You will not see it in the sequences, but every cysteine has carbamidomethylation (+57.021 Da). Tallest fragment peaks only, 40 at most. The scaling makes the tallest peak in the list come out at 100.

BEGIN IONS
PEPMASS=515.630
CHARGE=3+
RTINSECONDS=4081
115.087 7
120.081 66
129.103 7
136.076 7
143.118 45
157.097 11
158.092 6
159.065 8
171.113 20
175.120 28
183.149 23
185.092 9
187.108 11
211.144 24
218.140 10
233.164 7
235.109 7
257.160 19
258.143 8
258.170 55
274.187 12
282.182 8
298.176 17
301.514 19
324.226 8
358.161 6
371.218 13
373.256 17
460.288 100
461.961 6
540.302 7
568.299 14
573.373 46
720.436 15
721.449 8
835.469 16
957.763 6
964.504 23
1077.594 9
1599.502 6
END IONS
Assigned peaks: y4 at 460.288, F immonium at 120.081, y5 at 573.373, a2 at 143.118, y1 at 175.120, int PL at 211.144, y8 at 964.504, int PL-CO at 183.149, b2 at 171.113, y2-NH3 at 257.160, int SPL at 298.176, y3 at 373.256, y7 at 835.469, y6 at 720.436, int PLIEN(deam) at 568.299, y2 at 274.187, int SP-CO at 157.097, int VS at 187.108, int SP at 185.092, y9 at 1077.594, b3 at 258.143, int PLI at 324.226, y1-NH3 at 158.092, int IEN(deam) at 358.161
Candidates:
#1 AVSPLIEN(deam)FLSVVR	0.99
Modified residues: deamidation on N8 | Formula: C71H117N17O21

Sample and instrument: This sample is of Streptomyces peucetius subsp. caesius origin. Digestion of the proteins employed trypsin. How were the spectra acquired? On Q Exactive HF, using HCD.